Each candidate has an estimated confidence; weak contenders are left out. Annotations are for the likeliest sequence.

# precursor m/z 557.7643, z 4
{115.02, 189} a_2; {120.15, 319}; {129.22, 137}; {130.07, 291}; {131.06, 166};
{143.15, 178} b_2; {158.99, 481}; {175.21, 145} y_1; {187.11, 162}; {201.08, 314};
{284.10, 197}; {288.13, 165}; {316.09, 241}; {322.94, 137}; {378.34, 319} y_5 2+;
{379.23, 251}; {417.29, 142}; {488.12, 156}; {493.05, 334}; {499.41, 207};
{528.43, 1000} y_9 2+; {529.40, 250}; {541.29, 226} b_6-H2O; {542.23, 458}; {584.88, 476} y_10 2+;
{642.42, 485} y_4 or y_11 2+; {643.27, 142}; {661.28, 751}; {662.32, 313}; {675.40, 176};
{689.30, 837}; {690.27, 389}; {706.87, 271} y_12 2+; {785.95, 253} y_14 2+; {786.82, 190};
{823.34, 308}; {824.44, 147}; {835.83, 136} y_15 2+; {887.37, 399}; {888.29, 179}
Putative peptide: AATGEEVSAEDLGGADLHC(+71.04)RR (confidence 60%)
Observed mass: 2227.028 Da

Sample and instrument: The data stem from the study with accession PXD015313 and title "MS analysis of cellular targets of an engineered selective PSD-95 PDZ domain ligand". The sample derives from Rattus norvegicus. The sample: strain: Sprague-Dawley; material: brain lysate pull-down; extract: streptavidin pull-down, in-gel tryptic digest. Proteins were proteolysed with trypsin. How were the spectra acquired? On Orbitrap Fusion Lumos, using HCD. Fragments were measured at unit resolution, so match them within 0.5 m/z.